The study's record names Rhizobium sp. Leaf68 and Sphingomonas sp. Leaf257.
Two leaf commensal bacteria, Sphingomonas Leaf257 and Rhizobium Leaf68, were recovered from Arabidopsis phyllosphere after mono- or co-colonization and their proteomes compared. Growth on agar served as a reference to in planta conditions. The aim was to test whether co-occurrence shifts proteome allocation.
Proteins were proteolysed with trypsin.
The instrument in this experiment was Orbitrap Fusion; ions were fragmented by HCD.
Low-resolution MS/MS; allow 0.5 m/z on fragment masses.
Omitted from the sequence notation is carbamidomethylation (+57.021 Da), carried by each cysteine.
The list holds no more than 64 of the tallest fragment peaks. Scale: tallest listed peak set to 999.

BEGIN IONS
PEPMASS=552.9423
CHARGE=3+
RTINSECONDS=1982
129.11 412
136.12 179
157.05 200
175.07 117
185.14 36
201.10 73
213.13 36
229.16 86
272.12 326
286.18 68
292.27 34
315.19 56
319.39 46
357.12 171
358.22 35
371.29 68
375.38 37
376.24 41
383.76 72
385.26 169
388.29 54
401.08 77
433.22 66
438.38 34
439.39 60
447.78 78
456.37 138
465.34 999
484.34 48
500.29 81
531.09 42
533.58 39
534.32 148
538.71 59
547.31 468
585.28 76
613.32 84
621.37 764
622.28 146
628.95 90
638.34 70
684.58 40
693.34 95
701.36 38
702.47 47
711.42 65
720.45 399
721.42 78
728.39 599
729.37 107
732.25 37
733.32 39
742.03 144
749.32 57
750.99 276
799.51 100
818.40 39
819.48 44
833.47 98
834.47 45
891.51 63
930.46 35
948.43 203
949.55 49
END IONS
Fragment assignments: [(129.11, "a1"), (136.12, "immonium Y"), (157.05, "y1-H2O"), (175.07, "y1"), (272.12, "b2"), (383.76, "y6(2+)"), (388.29, "y3"), (401.08, "b3"), (456.37, "y7-H2O(2+)"), (465.34, "y7(2+)"), (500.29, "b4"), (534.32, "y4-NH3"), (547.31, "p-H2O(3+)"), (613.32, "b5"), (621.37, "y5-NH3"), (622.28, "y5-NH3 isotope"), (628.95, "y10(2+)"), (638.34, "y5"), (693.34, "y11(2+)"), (728.39, "b6"), (729.37, "b6 isotope"), (742.03, "b12(2+) or y12-H2O(2+)"), (750.99, "y12(2+)"), (891.51, "b7")]
Peptide: RDEVIDYQSYGRR [high, 99%]
Mods: none
Share of listed intensity explained: 67%
Precursor neutral mass: 1655.805 Da